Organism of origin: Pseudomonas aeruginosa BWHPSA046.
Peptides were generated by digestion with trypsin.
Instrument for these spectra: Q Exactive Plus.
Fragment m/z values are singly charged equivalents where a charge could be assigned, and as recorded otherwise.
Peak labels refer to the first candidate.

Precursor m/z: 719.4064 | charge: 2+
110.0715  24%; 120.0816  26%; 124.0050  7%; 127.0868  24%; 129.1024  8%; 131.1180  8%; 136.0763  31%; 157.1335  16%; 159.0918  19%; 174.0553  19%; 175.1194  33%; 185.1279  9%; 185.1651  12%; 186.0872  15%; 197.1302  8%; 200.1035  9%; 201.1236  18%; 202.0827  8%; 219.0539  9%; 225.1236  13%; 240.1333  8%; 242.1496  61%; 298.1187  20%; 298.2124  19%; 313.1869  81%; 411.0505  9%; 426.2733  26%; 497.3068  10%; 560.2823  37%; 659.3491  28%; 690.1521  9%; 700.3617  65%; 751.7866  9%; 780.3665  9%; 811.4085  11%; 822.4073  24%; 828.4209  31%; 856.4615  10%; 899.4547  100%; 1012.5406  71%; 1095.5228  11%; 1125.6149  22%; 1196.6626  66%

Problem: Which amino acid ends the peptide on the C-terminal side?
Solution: The residue is arginine (R).

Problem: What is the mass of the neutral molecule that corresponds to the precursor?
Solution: First m/z − 1.00728, then × 2: 1436.798 Da.

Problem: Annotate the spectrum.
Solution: {"internal-AL-CO": 157.1335, "y1": 175.1194, "internal-AL": 185.1279, "internal-QA": 200.1035, "b2-NH3": 225.1236, "b2": 242.1496, "internal-ALL": 298.2124, "b3": 313.1869, "b4": 426.2733, "y6": 700.3617, "y7": 828.4209, "y8": 899.4547, "y9": 1012.5406, "y10": 1125.6149, "y11": 1196.6626}

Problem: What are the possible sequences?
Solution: LQALLAQPDELAR (99%)

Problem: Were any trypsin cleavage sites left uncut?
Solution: The peptide contains none.

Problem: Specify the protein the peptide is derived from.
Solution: AAA domain-containing protein (F7R07_07055, A0A1S1BYC7), residues 954 to 966 (other genes whose proteins hold it: 12).